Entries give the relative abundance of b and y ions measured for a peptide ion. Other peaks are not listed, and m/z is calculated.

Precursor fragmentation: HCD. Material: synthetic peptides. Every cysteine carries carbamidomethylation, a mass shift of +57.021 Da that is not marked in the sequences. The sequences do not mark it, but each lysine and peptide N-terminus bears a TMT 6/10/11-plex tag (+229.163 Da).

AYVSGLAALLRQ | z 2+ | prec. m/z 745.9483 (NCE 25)
147.076,11%(y1) 301.207,32%(b1) 303.178,6%(y2) 416.262,5%(y3) 464.271,29%(b2) 563.339,32%(b3) 600.383,11%(y5) 650.371,29%(b4) 671.420,9%(y6) 672.914,100%(b11^2)
820.477,9%(b6) 841.525,20%(y8) 928.557,35%(y9) 962.551,15%(b8) 1027.626,18%(y10) 1075.635,9%(b9) 1188.719,7%(b10) 1190.689,25%(y11)

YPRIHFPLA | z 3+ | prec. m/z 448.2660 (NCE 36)
203.139,2%(y2) 300.192,3%(y3) 323.697,7%(b3^2) 380.239,2%(b4^2) 393.234,4%(b1) 448.769,100%(b5^2) 522.303,84%(b6^2) 570.829,5%(b7^2) 627.371,2%(b8^2) 646.387,1%(b3)
759.471,1%(b4) 896.530,3%(b5)

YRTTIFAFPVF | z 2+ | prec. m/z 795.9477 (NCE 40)
166.086,15%(y1) 265.155,31%(y2) 362.207,36%(y3) 393.234,7%(b1) 432.761,14%(b5^2) 506.295,95%(b6^2) 541.813,100%(b7^2) 549.335,10%(b2) 615.348,30%(b8^2) 650.382,7%(b3)
663.874,10%(b9^2) 751.430,8%(b4) 864.514,17%(b5) 1011.582,35%(b6) 1082.620,53%(b7) 1229.688,21%(b8)

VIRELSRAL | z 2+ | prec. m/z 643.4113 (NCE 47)
132.102,21%(y1) 203.139,15%(y2) 329.239,100%(b1) 359.240,9%(y3) 364.237,12%(b4^2) 420.779,4%(b5^2) 422.754,5%(y7^2) 442.323,45%(b2) 446.272,20%(y4) 464.295,8%(b6^2)
479.296,4%(y8^2) 542.345,25%(b7^2) 559.356,28%(y5) 577.864,13%(b8^2) 598.424,10%(b3) 688.399,18%(y6) 727.466,6%(b4) 927.582,18%(b6) 957.584,5%(y8)

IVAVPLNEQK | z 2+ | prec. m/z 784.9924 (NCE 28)
343.254,35%(b1) 376.276,13%(y1) 442.323,30%(b2) 479.282,3%(y6^2) 504.334,14%(y2) 513.360,73%(b3) 612.428,56%(b4) 633.377,6%(y3) 747.420,10%(y4) 822.565,3%(b6)
860.504,4%(y5) 936.608,2%(b7) 957.557,100%(y6) 1056.625,13%(y7) 1065.651,3%(b8) 1127.662,15%(y8) 1193.709,2%(b9) 1226.731,18%(y9)

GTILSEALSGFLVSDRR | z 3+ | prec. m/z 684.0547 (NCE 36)
166.114,100%(y2^2) 175.119,21%(y1) 223.627,2%(y3^2) 267.143,4%(y4^2) 287.192,2%(b1) 316.677,3%(y5^2) 331.220,20%(y2) 373.219,4%(y6^2) 388.239,6%(b2) 446.247,2%(y3)
446.754,4%(y7^2) 475.264,7%(y8^2) 501.323,20%(b3) 518.780,9%(y9^2) 533.279,4%(y4) 575.322,6%(y10^2) 610.841,14%(y11^2) 614.407,24%(b4) 632.347,5%(y5) 675.362,2%(y12^2)
701.440,16%(b5) 718.878,3%(y13^2) 745.432,3%(y6) 775.420,7%(y14^2) 830.482,38%(b6) 831.962,4%(y15^2) 882.486,3%(y16^2) 892.500,2%(y7) 901.519,50%(b7) 938.523,14%(b16^2)
949.521,7%(y8) 1014.603,12%(b8) 1036.553,8%(y9) 1101.635,6%(b9) 1149.637,2%(y10) 1158.657,7%(b10) 1220.675,2%(y11) 1305.725,6%(b11) 1418.809,4%(b12) 1517.878,2%(b13)
1719.937,12%(b15)

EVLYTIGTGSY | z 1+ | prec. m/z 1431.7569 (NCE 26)
359.213,12%(b1) 458.281,26%(b2) 484.204,3%(y5) 571.365,59%(b3) 597.288,4%(y6) 698.336,3%(y7) 734.429,85%(b4) 835.476,99%(b5) 861.399,4%(y8) 948.560,100%(b6)
974.483,3%(y9) 1005.582,49%(b7) 1073.551,2%(y10) 1106.630,51%(b8) 1163.651,20%(b9) 1250.683,30%(b10)

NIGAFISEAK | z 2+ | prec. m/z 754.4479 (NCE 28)
344.213,78%(b1) 376.276,55%(y1) 447.313,62%(y2) 457.297,96%(b2) 514.319,26%(b3) 576.355,20%(y3) 585.356,62%(b4) 663.387,77%(y4) 732.424,61%(b5) 776.472,46%(y5)
845.508,48%(b6) 923.540,53%(y6) 932.540,10%(b7) 994.577,12%(y7) 1051.599,100%(y8) 1061.583,46%(b8) 1132.620,20%(b9) 1164.683,38%(y9)